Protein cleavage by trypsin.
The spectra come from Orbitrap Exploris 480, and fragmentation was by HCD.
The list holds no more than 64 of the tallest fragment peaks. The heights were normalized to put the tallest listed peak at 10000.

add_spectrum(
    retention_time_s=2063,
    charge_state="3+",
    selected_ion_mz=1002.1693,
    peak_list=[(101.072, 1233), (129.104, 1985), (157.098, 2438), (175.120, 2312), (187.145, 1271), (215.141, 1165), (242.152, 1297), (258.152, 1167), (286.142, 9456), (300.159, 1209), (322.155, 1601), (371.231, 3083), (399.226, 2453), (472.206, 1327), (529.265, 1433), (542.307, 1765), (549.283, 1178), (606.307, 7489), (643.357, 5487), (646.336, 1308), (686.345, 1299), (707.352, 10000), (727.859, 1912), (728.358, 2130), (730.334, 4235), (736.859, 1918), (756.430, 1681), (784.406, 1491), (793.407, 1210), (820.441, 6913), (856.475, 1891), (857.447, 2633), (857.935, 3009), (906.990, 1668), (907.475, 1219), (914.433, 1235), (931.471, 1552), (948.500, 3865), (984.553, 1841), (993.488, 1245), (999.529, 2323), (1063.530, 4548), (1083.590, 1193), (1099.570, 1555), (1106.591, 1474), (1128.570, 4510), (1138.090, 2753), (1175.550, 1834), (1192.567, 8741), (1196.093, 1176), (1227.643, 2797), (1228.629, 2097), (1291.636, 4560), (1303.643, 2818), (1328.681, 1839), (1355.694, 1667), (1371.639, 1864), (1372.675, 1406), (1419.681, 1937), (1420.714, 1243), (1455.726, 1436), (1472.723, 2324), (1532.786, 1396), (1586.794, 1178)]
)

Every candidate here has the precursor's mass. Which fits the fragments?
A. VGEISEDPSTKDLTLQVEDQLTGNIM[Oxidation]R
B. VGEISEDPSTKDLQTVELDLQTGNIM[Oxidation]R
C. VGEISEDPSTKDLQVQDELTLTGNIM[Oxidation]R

Answer: A
Counting the matched b and y ions gives 25 for A, 17 for B and 16 for C.

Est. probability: 0.99
What each peak is:
175.12 → y1 +R
322.16 → y2 +M[Oxidation]
549.28 → y4 +NI
606.31 → y5 +G
707.35 → y6 +T
820.44 → y7 +L
948.50 → y8 +Q
1063.53 → y9 +D
1192.57 → y10 +E
1291.64 → y11 +V
1419.68 → y12 +Q
1532.79 → y13 +L
931.47 → y16(2+) +DLT
1138.09 → y20(2+)
1303.64 → y23(2+) +SED
157.10 → b2 +VG
286.14 → b3 +E
399.23 → b4 +I
730.33 → b7 +SED
686.35 → b13(2+)
1472.72 → b14 +T
736.86 → b14(2+)
793.41 → b15(2+) +L
857.45 → b16(2+) +Q
1228.63 → b23(2+)
542.31 → y5-CH4SO
643.36 → y6-CH4SO
999.53 → y9-CH4SO
1128.57 → y10-CH4SO
1175.55 → y10-NH3
1227.64 → y11-CH4SO
1355.69 → y12-CH4SO
727.86 → b14-H2O(2+)
728.36 → b14-NH3(2+)
784.41 → b15-H2O(2+)
129.10 → a2
371.23 → a4
187.15 → internal LT-CO
215.14 → internal LT
242.15 → internal LQ
300.16 → internal GEI
472.21 → internal QVED
529.27 → internal PSTKD
101.07 → imm(Q)